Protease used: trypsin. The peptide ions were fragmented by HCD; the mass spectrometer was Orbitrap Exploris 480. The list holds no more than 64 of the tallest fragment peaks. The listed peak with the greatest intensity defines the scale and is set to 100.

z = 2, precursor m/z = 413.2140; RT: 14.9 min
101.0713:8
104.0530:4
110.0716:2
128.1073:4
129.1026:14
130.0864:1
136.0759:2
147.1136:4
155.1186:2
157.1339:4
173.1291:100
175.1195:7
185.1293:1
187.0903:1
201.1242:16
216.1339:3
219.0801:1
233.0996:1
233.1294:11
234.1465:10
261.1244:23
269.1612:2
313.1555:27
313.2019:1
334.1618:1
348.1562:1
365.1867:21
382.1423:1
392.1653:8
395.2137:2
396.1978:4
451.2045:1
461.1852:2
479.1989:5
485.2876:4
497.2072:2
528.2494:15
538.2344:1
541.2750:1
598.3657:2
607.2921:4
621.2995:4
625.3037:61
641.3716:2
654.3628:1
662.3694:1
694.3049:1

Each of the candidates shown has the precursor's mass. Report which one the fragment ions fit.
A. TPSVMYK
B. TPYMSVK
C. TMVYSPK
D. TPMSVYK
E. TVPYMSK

Option: E; peptide: TVPYMSK. Matches among the b and y ions: 1 for A, 1 for B, 2 for C, 1 for D and 7 for E.

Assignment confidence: very strong
Annotated peaks: 147.1136 (y1), 234.1465 (y2), 365.1867 (y3), 528.2494 (y4), 625.3037 (y5), 313.1555 (y5++), 201.1242 (b2), 129.1026 (y1-H2O), 130.0864 (y1-NH3), 216.1339 (y2-H2O), 348.1562 (y3-NH3), 607.2921 (y5-H2O), 173.1291 (a2), 219.0801 (int(MS)), 233.1294 (int(PY-CO)), 261.1244 (int(PY)), 382.1423 (int(YMS)), 392.1653 (int(PYM)), 479.1989 (int(PYMS)), 104.0530 (imm. M), 136.0759 (imm. Y)